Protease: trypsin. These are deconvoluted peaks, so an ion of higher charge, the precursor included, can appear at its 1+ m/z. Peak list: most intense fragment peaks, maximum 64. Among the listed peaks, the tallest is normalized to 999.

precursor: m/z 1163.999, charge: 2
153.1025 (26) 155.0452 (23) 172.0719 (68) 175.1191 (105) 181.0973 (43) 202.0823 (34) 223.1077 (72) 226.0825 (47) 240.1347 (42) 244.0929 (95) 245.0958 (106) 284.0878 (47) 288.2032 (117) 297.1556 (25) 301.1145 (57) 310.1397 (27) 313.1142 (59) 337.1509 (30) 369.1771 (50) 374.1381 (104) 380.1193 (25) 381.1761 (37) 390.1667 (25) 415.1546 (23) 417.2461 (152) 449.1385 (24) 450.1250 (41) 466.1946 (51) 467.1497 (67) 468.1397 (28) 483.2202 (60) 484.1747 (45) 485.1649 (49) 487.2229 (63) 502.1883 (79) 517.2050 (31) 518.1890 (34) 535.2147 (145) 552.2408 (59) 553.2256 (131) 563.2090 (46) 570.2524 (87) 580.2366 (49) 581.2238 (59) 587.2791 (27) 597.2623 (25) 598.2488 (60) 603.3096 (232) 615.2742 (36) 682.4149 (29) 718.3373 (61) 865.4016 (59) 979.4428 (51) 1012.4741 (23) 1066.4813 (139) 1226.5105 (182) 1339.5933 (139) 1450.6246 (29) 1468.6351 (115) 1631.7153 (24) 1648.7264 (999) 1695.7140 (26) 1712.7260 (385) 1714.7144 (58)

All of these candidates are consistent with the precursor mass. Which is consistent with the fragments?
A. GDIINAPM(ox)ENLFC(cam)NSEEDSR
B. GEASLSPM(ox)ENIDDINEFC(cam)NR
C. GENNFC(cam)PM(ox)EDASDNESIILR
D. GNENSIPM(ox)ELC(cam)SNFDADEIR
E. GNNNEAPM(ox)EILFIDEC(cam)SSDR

D.

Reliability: 99%
Peaks accounted for: 1648.7264 is y14-64 | 1712.7260 is y14 | 603.3096 is y5 | 1226.5105 is y10 | 417.2461 is y3 | 1339.5933 is y11 | 1066.4813 is y9 | 288.2032 is y2 | 1468.6351 is y12 | 245.0958 is PM(ox) internal | 175.1191 is y1 | 374.1381 is PM(ox)E internal | 244.0929 is NE internal | 502.1883 is b5 | 172.0719 is b2 | 487.2229 is IPM(ox)E internal | 718.3373 is y6 | 598.2488 is b6-17 | 865.4016 is y7 | 301.1145 is b3 | 979.4428 is y8 | 485.1649 is b5-17 | 284.0878 is b3-17 | 226.0825 is NE-18 internal | 484.1747 is b5-18 | 615.2742 is b6 | 202.0823 is NS internal | 1450.6246 is y12-18 | 587.2791 is a6 | 1695.7140 is y14-17 | 597.2623 is b6-18 | 390.1667 is M(ox)EL internal | 155.0452 is b2-17 | 415.1546 is b4